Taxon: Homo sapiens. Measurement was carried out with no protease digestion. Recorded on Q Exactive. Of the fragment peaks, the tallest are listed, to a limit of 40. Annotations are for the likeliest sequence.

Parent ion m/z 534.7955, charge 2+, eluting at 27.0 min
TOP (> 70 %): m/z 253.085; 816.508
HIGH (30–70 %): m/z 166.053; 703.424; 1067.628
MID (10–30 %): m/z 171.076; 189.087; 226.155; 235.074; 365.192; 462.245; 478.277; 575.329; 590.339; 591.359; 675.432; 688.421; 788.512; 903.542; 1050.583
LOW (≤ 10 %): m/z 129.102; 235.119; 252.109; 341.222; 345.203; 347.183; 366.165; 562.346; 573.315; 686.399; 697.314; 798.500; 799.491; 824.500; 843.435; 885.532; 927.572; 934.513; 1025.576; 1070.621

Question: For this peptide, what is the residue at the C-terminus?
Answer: M, methionine.

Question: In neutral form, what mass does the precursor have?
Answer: The neutral mass is 1067.576 Da, from (m/z − 1.00728) × 2.

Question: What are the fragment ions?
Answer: 166.053 y1; 189.087 y2-CH4SO; 226.155 b2; 235.074 y2-H2O; 235.119 internal-PH; 252.109 internal-HN; 253.085 y2; 345.203 b3-H2O; 365.192 internal-HNI; 366.165 y3; 462.245 internal-PHNI; 478.277 internal-HNIL; 562.346 a5; 573.315 b5-NH3; 575.329 internal-PHNIL; 590.339 b5; 675.432 a6; 686.399 b6-NH3; 703.424 b6; 788.512 a7; 798.500 b7-H2O; 816.508 b7; 843.435 y7; 885.532 b8-H2O; 903.542 b8

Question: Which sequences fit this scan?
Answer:
#1 KPHNILISM(ox): confident, 99%

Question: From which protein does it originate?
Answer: Serine/threonine-protein kinase/endoribonuclease IRE1 (ERN1, O75460), residues 690 to 698.

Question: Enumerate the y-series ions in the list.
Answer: y1, y2, y3 and y7.

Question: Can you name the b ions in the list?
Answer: b2, b5, b6, b7 and b8.